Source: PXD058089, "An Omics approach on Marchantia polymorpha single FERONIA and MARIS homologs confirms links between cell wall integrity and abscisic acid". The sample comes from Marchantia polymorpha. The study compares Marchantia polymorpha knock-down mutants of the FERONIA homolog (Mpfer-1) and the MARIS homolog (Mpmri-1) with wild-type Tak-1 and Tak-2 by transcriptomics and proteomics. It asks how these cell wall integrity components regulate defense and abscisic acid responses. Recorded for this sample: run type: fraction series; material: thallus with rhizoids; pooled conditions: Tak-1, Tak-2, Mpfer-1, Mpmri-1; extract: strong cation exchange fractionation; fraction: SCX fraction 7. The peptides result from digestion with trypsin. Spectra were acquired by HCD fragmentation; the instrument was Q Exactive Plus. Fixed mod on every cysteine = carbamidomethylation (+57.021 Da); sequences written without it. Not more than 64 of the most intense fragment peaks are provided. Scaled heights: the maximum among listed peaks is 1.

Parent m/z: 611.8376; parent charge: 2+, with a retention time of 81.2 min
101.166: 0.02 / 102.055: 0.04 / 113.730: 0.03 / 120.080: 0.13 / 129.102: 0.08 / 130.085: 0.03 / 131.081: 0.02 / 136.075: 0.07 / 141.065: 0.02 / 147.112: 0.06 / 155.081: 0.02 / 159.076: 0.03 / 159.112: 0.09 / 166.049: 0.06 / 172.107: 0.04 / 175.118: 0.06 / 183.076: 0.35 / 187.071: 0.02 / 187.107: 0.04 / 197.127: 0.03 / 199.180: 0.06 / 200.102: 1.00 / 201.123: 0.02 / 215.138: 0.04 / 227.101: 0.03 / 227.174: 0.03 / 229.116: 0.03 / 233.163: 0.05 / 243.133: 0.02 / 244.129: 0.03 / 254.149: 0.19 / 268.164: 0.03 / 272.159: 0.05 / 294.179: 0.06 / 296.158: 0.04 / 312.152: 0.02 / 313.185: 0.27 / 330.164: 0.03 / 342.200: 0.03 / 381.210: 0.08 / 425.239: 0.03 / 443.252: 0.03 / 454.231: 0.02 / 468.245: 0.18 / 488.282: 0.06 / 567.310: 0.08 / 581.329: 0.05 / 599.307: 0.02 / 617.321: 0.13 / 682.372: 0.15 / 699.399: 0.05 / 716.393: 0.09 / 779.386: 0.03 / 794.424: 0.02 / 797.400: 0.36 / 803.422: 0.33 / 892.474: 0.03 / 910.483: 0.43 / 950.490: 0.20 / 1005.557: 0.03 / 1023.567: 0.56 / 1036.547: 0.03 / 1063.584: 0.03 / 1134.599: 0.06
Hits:
1) AQLLDTISSFK, probability 0.99
Elemental formula: C55H91N13O18
Calculated monoisotopic mass: 1221.6605 Da
Explained intensity: 69%
Bond coverage: 9 of 10
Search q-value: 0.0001
Observed mass: 1221.661 Da
Stretches of unproven order: A1-Q2
Fragment ions:
b2: 200.102
y9: 1023.567
y8: 910.483
y7: 797.400
b2-NH3: 183.076
b3: 313.185
y4: 468.245
y6: 682.372
immonium F: 120.080
y1-H2O: 129.102
y3: 381.210
y10-H2O^2: 567.310
y10-NH3: 1134.599
y1: 147.112
y2: 294.179
LL-CO internal: 199.180
y5: 581.329
TI internal: 215.138
a2: 172.107
b3-NH3: 296.158
TI-H2O internal: 197.127
LLD internal: 342.200
LL internal: 227.174
y7-H2O: 779.386
y1-NH3: 130.085
LD internal: 229.116
y8-H2O: 892.474
y9-H2O: 1005.557
LDT internal: 330.164
LDT-H2O internal: 312.152
IS internal: 201.123